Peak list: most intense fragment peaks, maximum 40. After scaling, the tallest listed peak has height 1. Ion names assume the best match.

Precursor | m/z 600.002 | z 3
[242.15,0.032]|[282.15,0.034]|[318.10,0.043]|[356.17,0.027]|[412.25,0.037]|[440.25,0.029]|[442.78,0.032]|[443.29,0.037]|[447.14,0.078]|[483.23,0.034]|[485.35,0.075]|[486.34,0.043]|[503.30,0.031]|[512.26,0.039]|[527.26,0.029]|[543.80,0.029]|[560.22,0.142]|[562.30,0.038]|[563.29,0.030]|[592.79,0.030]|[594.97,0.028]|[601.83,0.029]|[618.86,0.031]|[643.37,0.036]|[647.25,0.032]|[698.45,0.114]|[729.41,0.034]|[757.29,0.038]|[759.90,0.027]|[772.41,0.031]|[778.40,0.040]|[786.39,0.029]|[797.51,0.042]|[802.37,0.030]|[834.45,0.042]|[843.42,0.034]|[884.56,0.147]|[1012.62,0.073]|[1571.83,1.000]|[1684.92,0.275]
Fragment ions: 485.35 = y4, 698.45 = y6, 884.56 = y8, 442.78 = y8²⁺, 1012.62 = y9, 1571.83 = y14, 1684.92 = y15, 786.39 = b7, 618.86 = y11-H2O²⁺, 834.45 = y15-NH3²⁺, 242.15 = internal IQ, 447.14 = internal N[Deamidated]SDE
Assignment: IIN[Deamidated]SDEIQSVVNPIKK
ID confidence: leaning, 80%
Other candidates: something else (doubtful, 20%)
Observed mass: 1796.984 Da

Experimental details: In terms of species, the sample is from Arabidopsis thaliana. Sample details: material: flower buds; treatment: pull-down with RFP-Trap; extract: formaldehyde cross-linked RFP-Trap immunoprecipitate. Enzyme used for proteolysis: trypsin. Instrument: timsTOF Pro 2.